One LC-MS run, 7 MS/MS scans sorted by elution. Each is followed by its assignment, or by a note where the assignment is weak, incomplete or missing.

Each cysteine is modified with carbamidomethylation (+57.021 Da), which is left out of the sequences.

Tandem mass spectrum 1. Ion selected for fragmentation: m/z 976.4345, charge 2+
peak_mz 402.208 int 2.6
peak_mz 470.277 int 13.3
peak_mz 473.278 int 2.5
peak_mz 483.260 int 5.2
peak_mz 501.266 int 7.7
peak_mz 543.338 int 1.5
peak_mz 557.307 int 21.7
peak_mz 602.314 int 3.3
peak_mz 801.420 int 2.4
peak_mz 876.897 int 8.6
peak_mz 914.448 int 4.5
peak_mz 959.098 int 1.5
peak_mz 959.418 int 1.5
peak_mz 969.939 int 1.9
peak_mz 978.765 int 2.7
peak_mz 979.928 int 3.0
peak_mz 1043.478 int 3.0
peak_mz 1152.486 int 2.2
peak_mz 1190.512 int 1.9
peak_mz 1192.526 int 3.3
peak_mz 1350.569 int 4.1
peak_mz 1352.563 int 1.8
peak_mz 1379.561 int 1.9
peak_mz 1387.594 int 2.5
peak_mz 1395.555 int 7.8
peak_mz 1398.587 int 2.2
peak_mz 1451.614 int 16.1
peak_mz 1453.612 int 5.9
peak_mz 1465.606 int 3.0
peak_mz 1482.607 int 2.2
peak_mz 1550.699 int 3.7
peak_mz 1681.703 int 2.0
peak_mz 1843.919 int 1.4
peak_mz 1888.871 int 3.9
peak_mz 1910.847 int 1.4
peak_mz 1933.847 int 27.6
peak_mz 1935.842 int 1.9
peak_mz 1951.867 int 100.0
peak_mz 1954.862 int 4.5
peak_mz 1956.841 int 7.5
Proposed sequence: AQTTVTCM[+15.9949]ENGWSPTPR, very strong, 99%
Matched peaks:
peak_mz 402.208 int 2.6 ann b4
peak_mz 470.277 int 13.3 ann y4
peak_mz 473.278 int 2.5 ann a5
peak_mz 483.260 int 5.2 ann b5-18
peak_mz 501.266 int 7.7 ann b5
peak_mz 543.338 int 1.5 ann none
peak_mz 557.307 int 21.7 ann y5
peak_mz 602.314 int 3.3 ann b6
peak_mz 801.420 int 2.4 ann none
peak_mz 876.897 int 8.6 ann y15^2+
peak_mz 914.448 int 4.5 ann y8
peak_mz 959.098 int 1.5 ann none
peak_mz 959.418 int 1.5 ann none
peak_mz 969.939 int 1.9 ann none
peak_mz 978.765 int 2.7 ann none
peak_mz 979.928 int 3.0 ann none
peak_mz 1043.478 int 3.0 ann y9
peak_mz 1152.486 int 2.2 ann b10
peak_mz 1190.512 int 1.9 ann y10
peak_mz 1192.526 int 3.3 ann none
peak_mz 1350.569 int 4.1 ann y11
peak_mz 1352.563 int 1.8 ann none
peak_mz 1379.561 int 1.9 ann none
peak_mz 1387.594 int 2.5 ann none
peak_mz 1395.555 int 7.8 ann b12
peak_mz 1398.587 int 2.2 ann none
peak_mz 1451.614 int 16.1 ann y12
peak_mz 1453.612 int 5.9 ann none
peak_mz 1465.606 int 3.0 ann b13-17
peak_mz 1482.607 int 2.2 ann b13
peak_mz 1550.699 int 3.7 ann y13
peak_mz 1681.703 int 2.0 ann none
peak_mz 1843.919 int 1.4 ann none
peak_mz 1888.871 int 3.9 ann none
peak_mz 1910.847 int 1.4 ann none
peak_mz 1933.847 int 27.6 ann none
peak_mz 1935.842 int 1.9 ann none
peak_mz 1951.867 int 100.0 ann parent
peak_mz 1954.862 int 4.5 ann none
peak_mz 1956.841 int 7.5 ann none

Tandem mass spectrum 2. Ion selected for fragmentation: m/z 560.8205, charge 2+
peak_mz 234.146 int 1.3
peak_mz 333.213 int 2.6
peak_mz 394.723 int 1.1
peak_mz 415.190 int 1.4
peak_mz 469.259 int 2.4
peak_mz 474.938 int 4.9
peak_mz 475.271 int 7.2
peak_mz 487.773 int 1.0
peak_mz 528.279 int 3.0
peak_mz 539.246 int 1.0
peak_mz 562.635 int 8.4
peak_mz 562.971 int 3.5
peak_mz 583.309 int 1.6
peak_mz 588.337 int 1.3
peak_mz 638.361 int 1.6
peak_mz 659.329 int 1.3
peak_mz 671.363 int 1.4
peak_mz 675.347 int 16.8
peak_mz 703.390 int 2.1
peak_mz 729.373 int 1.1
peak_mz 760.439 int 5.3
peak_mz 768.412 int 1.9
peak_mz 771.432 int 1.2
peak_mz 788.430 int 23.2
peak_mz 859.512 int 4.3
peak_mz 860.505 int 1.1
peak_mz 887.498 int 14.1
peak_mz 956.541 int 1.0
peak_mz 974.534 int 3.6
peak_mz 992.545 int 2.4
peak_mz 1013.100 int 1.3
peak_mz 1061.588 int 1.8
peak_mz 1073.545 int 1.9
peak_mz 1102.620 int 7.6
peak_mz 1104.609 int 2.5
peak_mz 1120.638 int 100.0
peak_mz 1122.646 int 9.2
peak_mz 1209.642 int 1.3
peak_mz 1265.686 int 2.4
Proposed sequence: REELFIVSK, very strong, 99%
Matched peaks:
peak_mz 234.146 int 1.3 ann y2
peak_mz 333.213 int 2.6 ann y3
peak_mz 394.723 int 1.1 ann b6^2+
peak_mz 415.190 int 1.4 ann b3
peak_mz 469.259 int 2.4 ann none
peak_mz 474.938 int 4.9 ann none
peak_mz 475.271 int 7.2 ann none
peak_mz 487.773 int 1.0 ann b8^2+
peak_mz 528.279 int 3.0 ann b4
peak_mz 539.246 int 1.0 ann none
peak_mz 562.635 int 8.4 ann none
peak_mz 562.971 int 3.5 ann none
peak_mz 583.309 int 1.6 ann none
peak_mz 588.337 int 1.3 ann none
peak_mz 638.361 int 1.6 ann none
peak_mz 659.329 int 1.3 ann none
peak_mz 671.363 int 1.4 ann none
peak_mz 675.347 int 16.8 ann b5
peak_mz 703.390 int 2.1 ann none
peak_mz 729.373 int 1.1 ann none
peak_mz 760.439 int 5.3 ann a6
peak_mz 768.412 int 1.9 ann none
peak_mz 771.432 int 1.2 ann none
peak_mz 788.430 int 23.2 ann b6
peak_mz 859.512 int 4.3 ann none
peak_mz 860.505 int 1.1 ann none
peak_mz 887.498 int 14.1 ann b7
peak_mz 956.541 int 1.0 ann none
peak_mz 974.534 int 3.6 ann b8
peak_mz 992.545 int 2.4 ann none
peak_mz 1013.100 int 1.3 ann none
peak_mz 1061.588 int 1.8 ann none
peak_mz 1073.545 int 1.9 ann none
peak_mz 1102.620 int 7.6 ann none
peak_mz 1104.609 int 2.5 ann none
peak_mz 1120.638 int 100.0 ann parent
peak_mz 1122.646 int 9.2 ann none
peak_mz 1209.642 int 1.3 ann none
peak_mz 1265.686 int 2.4 ann none

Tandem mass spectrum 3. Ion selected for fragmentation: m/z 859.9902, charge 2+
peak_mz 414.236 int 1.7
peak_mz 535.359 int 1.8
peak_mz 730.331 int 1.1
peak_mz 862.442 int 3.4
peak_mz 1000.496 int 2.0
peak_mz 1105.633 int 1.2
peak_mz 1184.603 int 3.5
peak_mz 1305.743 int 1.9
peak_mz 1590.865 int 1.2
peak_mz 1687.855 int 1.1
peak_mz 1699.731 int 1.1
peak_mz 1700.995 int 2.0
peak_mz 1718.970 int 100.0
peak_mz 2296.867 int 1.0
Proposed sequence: ASQARLHYLSGFIKK, weak, 60%
Matched peaks:
peak_mz 414.236 int 1.7 ann none
peak_mz 535.359 int 1.8 ann y4
peak_mz 730.331 int 1.1 ann none
peak_mz 862.442 int 3.4 ann none
peak_mz 1000.496 int 2.0 ann none
peak_mz 1105.633 int 1.2 ann none
peak_mz 1184.603 int 3.5 ann b11
peak_mz 1305.743 int 1.9 ann none
peak_mz 1590.865 int 1.2 ann none
peak_mz 1687.855 int 1.1 ann none
peak_mz 1699.731 int 1.1 ann none
peak_mz 1700.995 int 2.0 ann none
peak_mz 1718.970 int 100.0 ann parent
peak_mz 2296.867 int 1.0 ann none

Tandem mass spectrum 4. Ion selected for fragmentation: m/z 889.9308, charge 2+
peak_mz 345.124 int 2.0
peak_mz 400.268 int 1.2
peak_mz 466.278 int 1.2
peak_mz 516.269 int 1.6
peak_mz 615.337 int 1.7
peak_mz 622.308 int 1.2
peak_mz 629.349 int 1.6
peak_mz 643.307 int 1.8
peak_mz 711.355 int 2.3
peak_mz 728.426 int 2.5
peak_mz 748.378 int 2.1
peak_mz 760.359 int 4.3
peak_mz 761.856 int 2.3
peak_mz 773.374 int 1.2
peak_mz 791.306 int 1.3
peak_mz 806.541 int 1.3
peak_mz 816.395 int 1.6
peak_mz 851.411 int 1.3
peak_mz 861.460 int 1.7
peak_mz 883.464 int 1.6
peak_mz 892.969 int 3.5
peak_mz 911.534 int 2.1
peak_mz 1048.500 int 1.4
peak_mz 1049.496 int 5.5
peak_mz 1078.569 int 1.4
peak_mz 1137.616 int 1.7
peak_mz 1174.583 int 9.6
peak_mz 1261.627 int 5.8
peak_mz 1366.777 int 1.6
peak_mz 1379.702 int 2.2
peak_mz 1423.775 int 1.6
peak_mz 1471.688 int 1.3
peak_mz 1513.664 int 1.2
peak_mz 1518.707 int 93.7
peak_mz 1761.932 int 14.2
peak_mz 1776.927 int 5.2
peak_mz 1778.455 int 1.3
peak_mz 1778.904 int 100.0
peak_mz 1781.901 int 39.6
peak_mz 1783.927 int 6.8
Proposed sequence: FIPCSPFSDYVYKR, strong, 90%
Matched peaks:
peak_mz 345.124 int 2.0 ann PCS internal
peak_mz 400.268 int 1.2 ann none
peak_mz 466.278 int 1.2 ann y3
peak_mz 516.269 int 1.6 ann none
peak_mz 615.337 int 1.7 ann none
peak_mz 622.308 int 1.2 ann y10-18^2+
peak_mz 629.349 int 1.6 ann none
peak_mz 643.307 int 1.8 ann none
peak_mz 711.355 int 2.3 ann none
peak_mz 728.426 int 2.5 ann none
peak_mz 748.378 int 2.1 ann none
peak_mz 760.359 int 4.3 ann none
peak_mz 761.856 int 2.3 ann none
peak_mz 773.374 int 1.2 ann none
peak_mz 791.306 int 1.3 ann none
peak_mz 806.541 int 1.3 ann none
peak_mz 816.395 int 1.6 ann y13^2+
peak_mz 851.411 int 1.3 ann none
peak_mz 861.460 int 1.7 ann none
peak_mz 883.464 int 1.6 ann none
peak_mz 892.969 int 3.5 ann none
peak_mz 911.534 int 2.1 ann none
peak_mz 1048.500 int 1.4 ann none
peak_mz 1049.496 int 5.5 ann none
peak_mz 1078.569 int 1.4 ann none
peak_mz 1137.616 int 1.7 ann none
peak_mz 1174.583 int 9.6 ann y9
peak_mz 1261.627 int 5.8 ann y10
peak_mz 1366.777 int 1.6 ann none
peak_mz 1379.702 int 2.2 ann none
peak_mz 1423.775 int 1.6 ann none
peak_mz 1471.688 int 1.3 ann none
peak_mz 1513.664 int 1.2 ann none
peak_mz 1518.707 int 93.7 ann y12
peak_mz 1761.932 int 14.2 ann none
peak_mz 1776.927 int 5.2 ann none
peak_mz 1778.455 int 1.3 ann none
peak_mz 1778.904 int 100.0 ann none
peak_mz 1781.901 int 39.6 ann none
peak_mz 1783.927 int 6.8 ann none

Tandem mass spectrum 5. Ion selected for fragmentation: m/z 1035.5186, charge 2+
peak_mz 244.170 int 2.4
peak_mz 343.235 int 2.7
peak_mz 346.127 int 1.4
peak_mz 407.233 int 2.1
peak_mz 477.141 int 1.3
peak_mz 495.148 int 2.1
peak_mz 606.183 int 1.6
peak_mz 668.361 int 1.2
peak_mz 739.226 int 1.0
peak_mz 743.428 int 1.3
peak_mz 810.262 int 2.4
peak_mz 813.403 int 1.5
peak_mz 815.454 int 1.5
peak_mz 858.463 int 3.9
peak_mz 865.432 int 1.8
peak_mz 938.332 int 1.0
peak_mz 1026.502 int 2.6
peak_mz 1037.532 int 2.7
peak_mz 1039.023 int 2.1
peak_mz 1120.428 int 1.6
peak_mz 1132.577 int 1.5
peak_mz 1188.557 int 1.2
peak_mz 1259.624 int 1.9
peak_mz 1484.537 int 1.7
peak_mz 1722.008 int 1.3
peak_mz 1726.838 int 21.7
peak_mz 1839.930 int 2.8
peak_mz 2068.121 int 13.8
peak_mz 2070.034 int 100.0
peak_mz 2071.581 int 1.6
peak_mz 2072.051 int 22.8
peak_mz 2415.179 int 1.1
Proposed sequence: MVIPGGIDVHTHFQMPYK, strong, 90%
Matched peaks:
peak_mz 244.170 int 2.4 ann none
peak_mz 343.235 int 2.7 ann none
peak_mz 346.127 int 1.4 ann none
peak_mz 407.233 int 2.1 ann y3
peak_mz 477.141 int 1.3 ann none
peak_mz 495.148 int 2.1 ann none
peak_mz 606.183 int 1.6 ann none
peak_mz 668.361 int 1.2 ann none
peak_mz 739.226 int 1.0 ann none
peak_mz 743.428 int 1.3 ann none
peak_mz 810.262 int 2.4 ann none
peak_mz 813.403 int 1.5 ann y6
peak_mz 815.454 int 1.5 ann none
peak_mz 858.463 int 3.9 ann none
peak_mz 865.432 int 1.8 ann none
peak_mz 938.332 int 1.0 ann none
peak_mz 1026.502 int 2.6 ann parent-18^2+
peak_mz 1037.532 int 2.7 ann none
peak_mz 1039.023 int 2.1 ann none
peak_mz 1120.428 int 1.6 ann none
peak_mz 1132.577 int 1.5 ann none
peak_mz 1188.557 int 1.2 ann y9
peak_mz 1259.624 int 1.9 ann none
peak_mz 1484.537 int 1.7 ann none
peak_mz 1722.008 int 1.3 ann none
peak_mz 1726.838 int 21.7 ann y15
peak_mz 1839.930 int 2.8 ann y16
peak_mz 2068.121 int 13.8 ann none
peak_mz 2070.034 int 100.0 ann parent
peak_mz 2071.581 int 1.6 ann none
peak_mz 2072.051 int 22.8 ann none
peak_mz 2415.179 int 1.1 ann none

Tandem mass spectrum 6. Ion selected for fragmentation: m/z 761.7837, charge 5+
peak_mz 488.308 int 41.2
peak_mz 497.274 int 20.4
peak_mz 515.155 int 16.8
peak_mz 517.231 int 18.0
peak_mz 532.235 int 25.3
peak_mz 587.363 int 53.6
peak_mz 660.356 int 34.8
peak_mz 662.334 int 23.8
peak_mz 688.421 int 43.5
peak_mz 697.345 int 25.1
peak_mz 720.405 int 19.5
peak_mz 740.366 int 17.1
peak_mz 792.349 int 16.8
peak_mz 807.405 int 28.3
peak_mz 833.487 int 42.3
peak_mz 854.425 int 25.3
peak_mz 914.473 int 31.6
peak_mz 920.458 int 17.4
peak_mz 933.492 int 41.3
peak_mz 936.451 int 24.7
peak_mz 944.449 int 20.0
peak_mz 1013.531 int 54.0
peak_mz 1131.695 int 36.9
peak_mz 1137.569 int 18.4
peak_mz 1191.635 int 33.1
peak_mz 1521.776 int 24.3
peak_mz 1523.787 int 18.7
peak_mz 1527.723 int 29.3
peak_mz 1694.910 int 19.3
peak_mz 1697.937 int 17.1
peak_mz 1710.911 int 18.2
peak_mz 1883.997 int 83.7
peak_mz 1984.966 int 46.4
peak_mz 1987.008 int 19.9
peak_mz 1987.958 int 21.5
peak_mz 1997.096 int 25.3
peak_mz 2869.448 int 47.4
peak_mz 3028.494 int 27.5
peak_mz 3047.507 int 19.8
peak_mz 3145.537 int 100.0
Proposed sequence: KWVM[+15.9949]VPMMSLHHLTIPYFRDEELSCTVVELK, weak, 60%
Matched peaks:
peak_mz 488.308 int 41.2 ann y4
peak_mz 497.274 int 20.4 ann none
peak_mz 515.155 int 16.8 ann none
peak_mz 517.231 int 18.0 ann none
peak_mz 532.235 int 25.3 ann none
peak_mz 587.363 int 53.6 ann none
peak_mz 660.356 int 34.8 ann b5
peak_mz 662.334 int 23.8 ann y16^3+
peak_mz 688.421 int 43.5 ann y6
peak_mz 697.345 int 25.1 ann none
peak_mz 720.405 int 19.5 ann none
peak_mz 740.366 int 17.1 ann b6-17
peak_mz 792.349 int 16.8 ann none
peak_mz 807.405 int 28.3 ann none
peak_mz 833.487 int 42.3 ann none
peak_mz 854.425 int 25.3 ann b14^2+
peak_mz 914.473 int 31.6 ann none
peak_mz 920.458 int 17.4 ann none
peak_mz 933.492 int 41.3 ann none
peak_mz 936.451 int 24.7 ann none
peak_mz 944.449 int 20.0 ann y15^2+
peak_mz 1013.531 int 54.0 ann none
peak_mz 1131.695 int 36.9 ann none
peak_mz 1137.569 int 18.4 ann none
peak_mz 1191.635 int 33.1 ann none
peak_mz 1521.776 int 24.3 ann none
peak_mz 1523.787 int 18.7 ann none
peak_mz 1527.723 int 29.3 ann none
peak_mz 1694.910 int 19.3 ann none
peak_mz 1697.937 int 17.1 ann none
peak_mz 1710.911 int 18.2 ann none
peak_mz 1883.997 int 83.7 ann none
peak_mz 1984.966 int 46.4 ann y16
peak_mz 1987.008 int 19.9 ann none
peak_mz 1987.958 int 21.5 ann none
peak_mz 1997.096 int 25.3 ann none
peak_mz 2869.448 int 47.4 ann none
peak_mz 3028.494 int 27.5 ann none
peak_mz 3047.507 int 19.8 ann none
peak_mz 3145.537 int 100.0 ann y26

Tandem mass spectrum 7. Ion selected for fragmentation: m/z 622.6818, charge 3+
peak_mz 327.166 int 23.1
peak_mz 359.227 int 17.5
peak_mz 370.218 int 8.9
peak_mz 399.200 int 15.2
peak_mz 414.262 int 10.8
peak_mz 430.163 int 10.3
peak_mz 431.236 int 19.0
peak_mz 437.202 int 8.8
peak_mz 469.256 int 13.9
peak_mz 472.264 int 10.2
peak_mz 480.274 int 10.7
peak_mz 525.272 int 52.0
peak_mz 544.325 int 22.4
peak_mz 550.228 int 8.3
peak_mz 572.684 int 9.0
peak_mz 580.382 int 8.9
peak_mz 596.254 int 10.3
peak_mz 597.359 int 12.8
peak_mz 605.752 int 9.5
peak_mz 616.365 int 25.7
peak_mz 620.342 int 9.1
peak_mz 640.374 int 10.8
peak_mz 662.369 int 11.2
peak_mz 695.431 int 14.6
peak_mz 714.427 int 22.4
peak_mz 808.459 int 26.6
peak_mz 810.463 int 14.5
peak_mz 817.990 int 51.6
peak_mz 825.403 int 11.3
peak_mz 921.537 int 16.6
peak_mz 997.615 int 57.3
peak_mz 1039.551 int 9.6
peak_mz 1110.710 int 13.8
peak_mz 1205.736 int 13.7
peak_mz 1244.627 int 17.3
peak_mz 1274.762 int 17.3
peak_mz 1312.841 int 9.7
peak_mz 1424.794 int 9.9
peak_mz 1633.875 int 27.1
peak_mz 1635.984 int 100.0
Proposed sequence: ACPLDQAIGLLVAIFHK, strong, 90%
Matched peaks:
peak_mz 327.166 int 23.1 ann none
peak_mz 359.227 int 17.5 ann none
peak_mz 370.218 int 8.9 ann none
peak_mz 399.200 int 15.2 ann none
peak_mz 414.262 int 10.8 ann y7^2+
peak_mz 430.163 int 10.3 ann none
peak_mz 431.236 int 19.0 ann y3
peak_mz 437.202 int 8.8 ann none
peak_mz 469.256 int 13.9 ann AIFH internal
peak_mz 472.264 int 10.2 ann none
peak_mz 480.274 int 10.7 ann none
peak_mz 525.272 int 52.0 ann none
peak_mz 544.325 int 22.4 ann y4
peak_mz 550.228 int 8.3 ann none
peak_mz 572.684 int 9.0 ann none
peak_mz 580.382 int 8.9 ann none
peak_mz 596.254 int 10.3 ann none
peak_mz 597.359 int 12.8 ann none
peak_mz 605.752 int 9.5 ann none
peak_mz 616.365 int 25.7 ann none
peak_mz 620.342 int 9.1 ann none
peak_mz 640.374 int 10.8 ann none
peak_mz 662.369 int 11.2 ann none
peak_mz 695.431 int 14.6 ann none
peak_mz 714.427 int 22.4 ann y6
peak_mz 808.459 int 26.6 ann none
peak_mz 810.463 int 14.5 ann none
peak_mz 817.990 int 51.6 ann y15^2+
peak_mz 825.403 int 11.3 ann none
peak_mz 921.537 int 16.6 ann none
peak_mz 997.615 int 57.3 ann y9
peak_mz 1039.551 int 9.6 ann none
peak_mz 1110.710 int 13.8 ann y10
peak_mz 1205.736 int 13.7 ann none
peak_mz 1244.627 int 17.3 ann none
peak_mz 1274.762 int 17.3 ann none
peak_mz 1312.841 int 9.7 ann none
peak_mz 1424.794 int 9.9 ann none
peak_mz 1633.875 int 27.1 ann none
peak_mz 1635.984 int 100.0 ann none

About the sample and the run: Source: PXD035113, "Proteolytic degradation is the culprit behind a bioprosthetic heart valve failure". Organism(s): Homo sapiens. Cleaved with trypsin. MS/MS acquired on maXis.